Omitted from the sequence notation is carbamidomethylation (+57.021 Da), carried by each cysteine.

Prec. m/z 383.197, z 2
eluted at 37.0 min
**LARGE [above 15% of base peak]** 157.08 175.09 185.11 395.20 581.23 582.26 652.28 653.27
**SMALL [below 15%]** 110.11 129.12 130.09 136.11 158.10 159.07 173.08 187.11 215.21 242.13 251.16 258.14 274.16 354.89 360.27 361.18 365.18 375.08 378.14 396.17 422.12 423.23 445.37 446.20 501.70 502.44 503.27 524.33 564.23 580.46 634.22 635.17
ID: LAGEYGR
Reliability: almost certain, 99%
Runners-up: none
Formula: C33H52N10O11
Matched intensity: 79%
Backbone bonds with an ion: 5 of 6
Protein: Patatin-like phospholipase domain-containing protein 7 (Pnpla7, A2AJ88)
Taxon: Mus musculus
Measured neutral mass: 764.379 Da
Stretches of unproven order: Y5-G6
Assigned peaks: 136.11 imm. Y, 157.08 a2+, 175.09 y1+, 185.11 b2+, 242.13 b3+, 378.14 y3-NH3+, 395.20 y3+, 396.17 y3+ iso1, 524.33 y4+, 564.23 y5-NH3+, 581.23 y5+, 582.26 y5+ iso1, 634.22 y6-H2O+, 635.17 y6-NH3+, 652.28 y6+, 653.27 y6+ iso1

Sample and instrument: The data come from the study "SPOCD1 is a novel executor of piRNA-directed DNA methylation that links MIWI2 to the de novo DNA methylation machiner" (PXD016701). Sample from Mus musculus. Recorded for this sample: material: foetal testis; time: embryonic day 16.5; genotype: wild type; treatment: benzonase; extract: anti-HA immunoprecipitation. Cleaved with trypsin. Fragmentation: HCD; instrument: Orbitrap Fusion Lumos. Fragment tolerance: 0.5 m/z.